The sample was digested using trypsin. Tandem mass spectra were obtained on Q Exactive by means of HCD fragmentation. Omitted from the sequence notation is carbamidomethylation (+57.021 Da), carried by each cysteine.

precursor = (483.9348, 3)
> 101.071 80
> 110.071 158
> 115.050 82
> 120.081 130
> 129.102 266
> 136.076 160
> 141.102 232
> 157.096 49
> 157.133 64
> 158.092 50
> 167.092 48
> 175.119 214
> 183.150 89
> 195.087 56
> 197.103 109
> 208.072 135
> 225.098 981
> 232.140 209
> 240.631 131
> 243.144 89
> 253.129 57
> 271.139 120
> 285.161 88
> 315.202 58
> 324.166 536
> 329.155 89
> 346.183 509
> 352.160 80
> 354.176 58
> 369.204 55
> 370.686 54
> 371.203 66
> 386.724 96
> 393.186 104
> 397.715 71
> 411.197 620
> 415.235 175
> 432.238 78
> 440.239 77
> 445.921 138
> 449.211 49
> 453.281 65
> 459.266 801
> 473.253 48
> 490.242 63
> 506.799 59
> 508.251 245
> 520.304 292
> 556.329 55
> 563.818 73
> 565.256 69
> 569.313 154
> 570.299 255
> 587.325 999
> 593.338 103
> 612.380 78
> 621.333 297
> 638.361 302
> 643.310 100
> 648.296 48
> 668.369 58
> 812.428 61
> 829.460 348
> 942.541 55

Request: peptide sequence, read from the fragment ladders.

Precursor record: m/z 483.9348 | charge 3+ | neutral mass 1448.783 Da.

y ladder as read from the C-terminus, with water plus a proton (19.018) as the base:
y1 175.119: +156.101 = R
y2 232.140: +57.021 = G
y3 346.183: +114.043 = N
y4 459.266: +113.083 = L/I
y5 587.325: +128.059 = Q
y? 829.460: +242.135 = possibly E + L/I, or K + N
y? 942.541: +113.081 = L/I
Delta (MH+ - last y): 507.25 = an open gap

We read the b series from the N-terminus, starting from a proton (1.007):
b2 225.098: +224.091 = possibly H + S
b3 324.166: +99.068 = V
b4 411.197: +87.031 = S
b5 508.251: +97.054 = P
b6 621.333: +113.082 = L/I

Together the steps give [gap 224.091]VSPL[gap 242.135]QLNGR, with each open stretch written as its mass. Any L could be I.

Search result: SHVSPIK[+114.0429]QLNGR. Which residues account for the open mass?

The gap of 224.091 is SH, calculated 224.091.
The gap of 242.135 is K[+114.0429], calculated 242.138.
The peptide's calculated mass is 1448.785 Da.

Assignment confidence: 99%
Matched peaks: 101.071 -> immonium Q, 110.071 -> immonium H, 158.092 -> y1-17, 175.119 -> y1, 197.103 -> a2, 225.098 -> b2, 232.140 -> y2, 324.166 -> b3, 329.155 -> y3-17, 346.183 -> y3, 371.203 -> K[+114.0429]Q internal, 393.186 -> b4-18, 411.197 -> b4, 415.235 -> y6^2+, 432.238 -> b7^2+, 453.281 -> PIK[+114.0429] internal, 459.266 -> y4, 490.242 -> b5-18, 508.251 -> b5, 520.304 -> y8^2+, 563.818 -> y9^2+, 570.299 -> y5-17, 587.325 -> y5, 593.338 -> a6, 621.333 -> b6, 812.428 -> y6-17, 829.460 -> y6, 942.541 -> y7